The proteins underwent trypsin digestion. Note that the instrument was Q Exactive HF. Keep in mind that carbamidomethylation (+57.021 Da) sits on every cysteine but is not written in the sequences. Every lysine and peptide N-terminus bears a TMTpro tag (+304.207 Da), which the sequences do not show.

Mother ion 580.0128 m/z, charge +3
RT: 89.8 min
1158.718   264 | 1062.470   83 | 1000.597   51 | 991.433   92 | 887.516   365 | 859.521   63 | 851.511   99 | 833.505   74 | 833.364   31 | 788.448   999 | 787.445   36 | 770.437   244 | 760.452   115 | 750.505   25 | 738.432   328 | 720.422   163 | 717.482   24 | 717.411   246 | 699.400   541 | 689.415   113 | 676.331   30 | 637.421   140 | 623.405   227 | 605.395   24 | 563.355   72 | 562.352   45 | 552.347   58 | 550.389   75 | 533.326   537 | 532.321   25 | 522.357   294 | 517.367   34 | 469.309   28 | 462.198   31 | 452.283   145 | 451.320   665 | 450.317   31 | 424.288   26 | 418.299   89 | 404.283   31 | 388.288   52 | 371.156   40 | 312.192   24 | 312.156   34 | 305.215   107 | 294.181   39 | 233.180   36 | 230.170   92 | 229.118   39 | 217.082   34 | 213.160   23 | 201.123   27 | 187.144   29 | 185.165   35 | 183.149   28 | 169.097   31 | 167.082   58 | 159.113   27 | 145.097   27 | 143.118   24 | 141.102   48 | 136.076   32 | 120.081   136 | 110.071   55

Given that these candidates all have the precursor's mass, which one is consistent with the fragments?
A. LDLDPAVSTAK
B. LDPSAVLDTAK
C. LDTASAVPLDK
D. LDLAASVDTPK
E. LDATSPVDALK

The answer is B. A count of matched b and y ions gives 5 for A, 11 for B, 3 for C, 3 for D and 3 for E.

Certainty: almost certain, 99%
Explained peaks: y(1) at 451.32, y(2) at 522.36, y(3) at 623.41, y(4) at 738.43, y(5) at 851.51, b(1) at 418.30, b(2) at 533.33, b(4) at 717.41, b(5) at 788.45, b(6) at 887.52, b(7) at 1000.60, y(3)-H2O at 605.40, y(4)-H2O at 720.42, y(5)-H2O at 833.51, b(4)-H2O at 699.40, b(5)-H2O at 770.44, a(4) at 689.42, a(5) at 760.45, a(6) at 859.52, VL-CO internal at 185.17, LD-CO internal at 201.12, VL internal at 213.16, DT internal at 217.08, LD internal at 229.12, DPSA internal at 371.16, whole tag at 305.22